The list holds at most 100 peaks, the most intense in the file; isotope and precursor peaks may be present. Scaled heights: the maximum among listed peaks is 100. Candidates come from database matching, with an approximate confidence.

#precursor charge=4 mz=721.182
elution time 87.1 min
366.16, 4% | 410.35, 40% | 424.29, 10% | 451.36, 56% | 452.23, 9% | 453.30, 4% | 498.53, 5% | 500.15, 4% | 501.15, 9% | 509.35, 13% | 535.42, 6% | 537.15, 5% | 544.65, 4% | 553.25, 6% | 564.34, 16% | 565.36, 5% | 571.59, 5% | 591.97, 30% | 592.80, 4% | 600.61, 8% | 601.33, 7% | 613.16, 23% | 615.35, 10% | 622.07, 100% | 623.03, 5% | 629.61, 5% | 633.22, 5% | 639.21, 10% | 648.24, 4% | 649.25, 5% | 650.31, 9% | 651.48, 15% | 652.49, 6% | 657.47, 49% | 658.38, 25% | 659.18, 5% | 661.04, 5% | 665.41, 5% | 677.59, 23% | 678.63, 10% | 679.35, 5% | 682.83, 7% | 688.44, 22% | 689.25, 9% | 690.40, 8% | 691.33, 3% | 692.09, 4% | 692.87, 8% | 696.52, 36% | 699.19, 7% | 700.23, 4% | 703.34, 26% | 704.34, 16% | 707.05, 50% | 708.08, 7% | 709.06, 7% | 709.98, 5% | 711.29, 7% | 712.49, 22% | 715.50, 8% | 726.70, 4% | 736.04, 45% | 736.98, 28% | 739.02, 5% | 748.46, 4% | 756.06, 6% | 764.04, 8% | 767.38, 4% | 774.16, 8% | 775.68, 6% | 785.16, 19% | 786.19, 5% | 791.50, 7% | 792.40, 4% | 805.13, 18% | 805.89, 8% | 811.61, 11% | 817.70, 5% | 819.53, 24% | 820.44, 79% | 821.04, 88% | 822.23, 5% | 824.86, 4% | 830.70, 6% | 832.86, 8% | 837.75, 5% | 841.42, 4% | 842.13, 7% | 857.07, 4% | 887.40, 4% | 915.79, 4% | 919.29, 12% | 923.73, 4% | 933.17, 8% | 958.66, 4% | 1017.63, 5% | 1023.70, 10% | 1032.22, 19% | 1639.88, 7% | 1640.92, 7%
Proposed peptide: [TMTpro]-VANVPNTSLLVNIPQPTPASLK[TMTpro]
Confidence: 90%
Backbone bonds with an ion: 10 of 21; Protein: Transcriptional repressor p66-alpha (GATAD2A, Q86YP4); Organism: Homo sapiens; Observed mass: 2880.699 Da
Peak labels: {"410.35": "y5²⁺", "451.36": "y1", "452.23": "y1+i", "509.35": "y7²⁺", "564.34": "y2", "565.36": "y2+i", "622.07": "y9²⁺", "651.48": "y3", "652.49": "y3+i", "657.47": "b10²⁺", "688.44": "b4", "689.25": "b4+i", "707.05": "b11²⁺", "764.04": "b12²⁺", "785.16": "y12²⁺", "811.61": "b13-H2O²⁺", "819.53": "y5", "820.44": "b13²⁺", "1017.63": "y7", "1032.22": "b17²⁺", "1639.88": "b13", "1640.92": "b13+i"}

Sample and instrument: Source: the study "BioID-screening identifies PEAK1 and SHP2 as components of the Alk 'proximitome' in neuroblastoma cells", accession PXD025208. Material from Homo sapiens was analysed. The sample: strain: neuroblastoma cell line expressing inducible ALK-BirA*; material: cells; extract: streptavidin pull-down of biotinylated proteins. The enzyme used for digestion was trypsin. Setup: Orbitrap Fusion Lumos, CID. MS2 resolution: low (0.5 m/z tolerance).